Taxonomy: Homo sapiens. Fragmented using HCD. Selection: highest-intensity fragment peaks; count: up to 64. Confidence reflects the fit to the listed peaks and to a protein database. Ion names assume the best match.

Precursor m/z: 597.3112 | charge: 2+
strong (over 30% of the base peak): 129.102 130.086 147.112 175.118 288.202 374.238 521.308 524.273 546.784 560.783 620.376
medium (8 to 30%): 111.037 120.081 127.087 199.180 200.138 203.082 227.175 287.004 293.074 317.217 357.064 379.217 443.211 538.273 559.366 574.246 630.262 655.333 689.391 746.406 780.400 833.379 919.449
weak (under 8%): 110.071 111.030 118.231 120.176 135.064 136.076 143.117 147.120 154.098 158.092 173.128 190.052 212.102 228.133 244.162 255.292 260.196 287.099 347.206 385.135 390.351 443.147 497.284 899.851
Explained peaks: y_1 (147.112), y_2 (260.196), y_3 (317.217), y_4 (374.238), y_5 (521.308), y_6 (620.376), y_7 (780.400), b_4 (574.246), y_1-H2O (129.102), y_1-NH3 (130.086), internal GGL (228.133), immonium F (120.081)
First choice: [+42.0106]-WKGC[+57.0215]VFGGLK
Confidence in the match: 99%
Modified residues: acetylation on the N-terminus and carbamidomethylation on C4
Chemical formula: C56H84N14O13S
Precursor mass error: +1.3 ppm
Matched intensity: 41%
Cleavages seen: 7 of 9
Protein: All-trans-retinol dehydrogenase [NAD(+)] ADH7 (ADH7, P40394)
Protein's organism: Homo sapiens
Neutral mass: 1192.608 Da